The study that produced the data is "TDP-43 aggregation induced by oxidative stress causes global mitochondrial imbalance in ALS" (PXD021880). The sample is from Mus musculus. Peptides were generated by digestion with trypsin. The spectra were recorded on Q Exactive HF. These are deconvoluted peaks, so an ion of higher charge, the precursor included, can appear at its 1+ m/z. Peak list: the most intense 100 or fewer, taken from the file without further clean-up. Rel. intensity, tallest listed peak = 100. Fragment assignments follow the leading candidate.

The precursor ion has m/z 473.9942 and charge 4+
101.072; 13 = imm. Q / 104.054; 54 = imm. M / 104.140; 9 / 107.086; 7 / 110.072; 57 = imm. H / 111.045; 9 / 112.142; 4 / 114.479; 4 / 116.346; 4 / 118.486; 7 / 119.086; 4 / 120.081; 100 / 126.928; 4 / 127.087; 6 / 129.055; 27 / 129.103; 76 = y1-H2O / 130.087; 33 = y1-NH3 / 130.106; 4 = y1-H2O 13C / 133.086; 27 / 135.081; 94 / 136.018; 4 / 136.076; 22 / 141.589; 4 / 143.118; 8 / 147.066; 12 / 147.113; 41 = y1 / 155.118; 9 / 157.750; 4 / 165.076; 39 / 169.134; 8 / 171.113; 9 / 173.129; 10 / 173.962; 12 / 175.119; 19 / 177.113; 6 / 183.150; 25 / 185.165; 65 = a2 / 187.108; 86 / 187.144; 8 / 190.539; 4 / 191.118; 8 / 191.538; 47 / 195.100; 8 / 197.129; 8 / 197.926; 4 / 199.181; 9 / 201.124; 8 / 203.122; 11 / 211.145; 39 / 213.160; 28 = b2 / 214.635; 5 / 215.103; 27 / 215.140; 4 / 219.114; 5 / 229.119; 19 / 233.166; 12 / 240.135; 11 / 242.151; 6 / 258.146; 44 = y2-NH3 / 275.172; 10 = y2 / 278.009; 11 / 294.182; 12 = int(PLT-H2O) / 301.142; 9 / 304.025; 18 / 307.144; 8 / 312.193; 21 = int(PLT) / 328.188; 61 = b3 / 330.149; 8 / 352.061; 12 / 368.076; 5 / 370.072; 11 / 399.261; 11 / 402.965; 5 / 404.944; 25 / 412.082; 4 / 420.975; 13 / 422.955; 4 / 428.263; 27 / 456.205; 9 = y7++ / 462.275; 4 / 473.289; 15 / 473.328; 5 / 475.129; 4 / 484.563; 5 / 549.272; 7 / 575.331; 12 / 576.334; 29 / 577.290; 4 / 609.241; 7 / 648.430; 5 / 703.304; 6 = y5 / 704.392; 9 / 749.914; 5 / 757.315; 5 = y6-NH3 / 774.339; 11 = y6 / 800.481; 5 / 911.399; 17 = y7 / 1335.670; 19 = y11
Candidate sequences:
1) VLDVMPLTLHAC[Carbamidomethyl]MHQK (99%)
Calculated monoisotopic mass: 1891.9471 Da
Explained intensity: 35%
Cleavages seen: 8 of 15
Protein: ATP-dependent RNA helicase DDX24 (Ddx24, Q9ESV0)
Location: 609-624
Taxon: Mus musculus